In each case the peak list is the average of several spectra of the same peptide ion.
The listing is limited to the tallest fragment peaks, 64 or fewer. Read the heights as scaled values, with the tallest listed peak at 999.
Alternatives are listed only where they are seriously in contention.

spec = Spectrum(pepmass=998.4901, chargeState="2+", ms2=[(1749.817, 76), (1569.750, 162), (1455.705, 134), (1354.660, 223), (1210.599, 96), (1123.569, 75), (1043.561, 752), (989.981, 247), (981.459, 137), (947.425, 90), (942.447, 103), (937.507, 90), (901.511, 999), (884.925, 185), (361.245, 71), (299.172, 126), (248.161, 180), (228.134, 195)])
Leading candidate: INAQNTGSSGEYREQITK (secure)
PTMs: none; Explained intensity: 45%; Backbone bonds with an ion: 10 of 17; Residues whose order the peaks leave open: I1-N2, G7-S8, G10-E11, Y12-Q15, T17-K18
Fragment assignments: 228.13 = b2, 248.16 = y2, 299.17 = b3, 361.25 = y3, 884.93 = y16(2+), 937.51 = y7, 989.98 = parent-17(2+), 1123.57 = y9, 1210.60 = y10, 1354.66 = y12, 1455.71 = y13, 1569.75 = y14

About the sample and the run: Species: Escherichia coli. Acquired with HCD fragmentation.